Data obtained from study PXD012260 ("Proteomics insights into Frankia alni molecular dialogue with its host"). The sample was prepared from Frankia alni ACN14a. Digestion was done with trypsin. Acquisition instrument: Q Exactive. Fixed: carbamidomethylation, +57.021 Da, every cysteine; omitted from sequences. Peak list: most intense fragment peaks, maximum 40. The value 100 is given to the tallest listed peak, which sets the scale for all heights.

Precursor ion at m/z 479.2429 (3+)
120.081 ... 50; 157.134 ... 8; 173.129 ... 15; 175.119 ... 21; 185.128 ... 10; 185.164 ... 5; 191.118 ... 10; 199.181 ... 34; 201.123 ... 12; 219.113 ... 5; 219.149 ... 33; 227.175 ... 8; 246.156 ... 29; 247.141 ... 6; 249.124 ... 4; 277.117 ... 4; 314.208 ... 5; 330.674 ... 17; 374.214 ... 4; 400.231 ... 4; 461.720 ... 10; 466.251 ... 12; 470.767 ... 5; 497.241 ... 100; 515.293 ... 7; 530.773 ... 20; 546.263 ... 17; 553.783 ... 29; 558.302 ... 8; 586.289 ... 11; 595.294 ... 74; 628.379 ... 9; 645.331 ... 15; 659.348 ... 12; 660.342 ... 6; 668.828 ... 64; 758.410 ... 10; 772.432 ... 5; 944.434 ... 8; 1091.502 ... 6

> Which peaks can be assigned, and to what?
175.119 y1 +R; 246.156 y2 +A; 466.251 y8++; 530.773 y9++ +E; 595.294 y10++ +E; 668.828 y11++ +F; 247.141 b2 +VF; 586.289 y10-H2O++; 219.149 a2; 249.124 FE-CO internal; 277.117 FE internal; 120.081 immonium F

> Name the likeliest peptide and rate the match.
VFEESARELEAR (confidence 99%)
Probable second peptide in the scan: ALLTGTPAGR [z=2] - 185.128 b2; 400.231 y4; 558.302 y6; 659.348 y7; 772.432 y8